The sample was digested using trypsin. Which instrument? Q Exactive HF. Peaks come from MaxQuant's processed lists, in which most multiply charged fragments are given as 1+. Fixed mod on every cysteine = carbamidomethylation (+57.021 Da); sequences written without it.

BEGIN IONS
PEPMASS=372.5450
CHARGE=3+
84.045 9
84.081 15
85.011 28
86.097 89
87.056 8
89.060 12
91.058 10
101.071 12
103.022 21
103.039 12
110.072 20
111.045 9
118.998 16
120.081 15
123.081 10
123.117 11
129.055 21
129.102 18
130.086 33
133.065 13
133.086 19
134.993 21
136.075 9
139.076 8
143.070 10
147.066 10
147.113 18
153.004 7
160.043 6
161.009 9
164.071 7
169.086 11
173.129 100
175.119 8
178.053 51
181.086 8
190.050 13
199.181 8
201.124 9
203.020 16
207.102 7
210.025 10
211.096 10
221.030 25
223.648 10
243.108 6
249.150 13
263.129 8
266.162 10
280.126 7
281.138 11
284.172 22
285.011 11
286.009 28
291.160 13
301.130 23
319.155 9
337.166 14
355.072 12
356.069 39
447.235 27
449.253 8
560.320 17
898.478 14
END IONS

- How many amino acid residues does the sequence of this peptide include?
  Its length is 9 residues.

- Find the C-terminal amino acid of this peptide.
  Lysine, symbol K.

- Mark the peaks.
  y1+ +K 147.113, y2+ +H 284.172, y3+ +Y 447.235, y4+ +L 560.320, b2+ +SL 201.124, y1-H2O+ 129.102, y1-NH3+ 130.086, y2-H2O+ 266.162, y7-NH3+ 898.478, a2+ 173.129, Q-NH3 immonium 84.045, K-NH3 immonium 84.081, L/I immonium 86.097, N immonium 87.056, Q immonium 101.071, H immonium 110.072, Y immonium 136.075

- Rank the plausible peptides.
    SLQNLLYHK: 99%